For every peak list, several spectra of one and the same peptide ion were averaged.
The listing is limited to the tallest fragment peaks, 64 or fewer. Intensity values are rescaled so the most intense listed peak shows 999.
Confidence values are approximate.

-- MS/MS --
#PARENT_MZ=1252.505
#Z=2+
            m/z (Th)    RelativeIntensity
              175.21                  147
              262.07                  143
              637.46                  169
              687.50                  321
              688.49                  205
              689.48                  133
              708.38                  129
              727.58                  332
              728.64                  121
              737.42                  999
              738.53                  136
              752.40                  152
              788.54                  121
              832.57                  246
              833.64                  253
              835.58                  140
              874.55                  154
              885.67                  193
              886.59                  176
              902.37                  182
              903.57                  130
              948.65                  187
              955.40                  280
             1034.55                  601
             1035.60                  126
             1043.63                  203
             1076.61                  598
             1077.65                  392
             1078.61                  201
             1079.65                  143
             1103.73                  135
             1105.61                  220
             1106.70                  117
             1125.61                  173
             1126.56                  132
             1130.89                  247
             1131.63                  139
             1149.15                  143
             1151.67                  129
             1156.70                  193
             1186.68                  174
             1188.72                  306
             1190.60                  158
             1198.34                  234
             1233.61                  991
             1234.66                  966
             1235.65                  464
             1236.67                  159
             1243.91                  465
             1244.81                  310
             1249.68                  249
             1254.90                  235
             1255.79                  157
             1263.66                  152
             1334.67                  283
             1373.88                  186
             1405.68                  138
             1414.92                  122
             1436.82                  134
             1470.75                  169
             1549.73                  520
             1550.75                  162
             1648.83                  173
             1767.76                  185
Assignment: KDEYC[Carbamidomethyl]C[Carbamidomethyl]VGSAANDC[Carbamidomethyl]HPTNYSR
Probability: 99%
Runners-up: none close
Modifications: carbamidomethylation on C5, carbamidomethylation on C6 and carbamidomethylation on C14; Calculated monoisotopic mass: 2502.9951 Da; Explained intensity: 31%
Ions assigned:
175.21,y(1)
737.42,y(6)
738.53,y(6) isotope
874.55,y(7)
955.40,b(7)
1034.55,y(8)
1035.60,y(8) isotope
1188.72,y(20)^2
1243.91,p-H2O^2
1263.66,y(10)
1334.67,y(11)
1405.68,y(12)
1470.75,b(13)
1549.73,y(14)
1550.75,y(14) isotope
1648.83,y(15)
1767.76,b(15)

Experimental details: Biological source: Zea mays. Ion dissociation was performed by HCD. The fragment scans are low resolution (about ±0.5 m/z).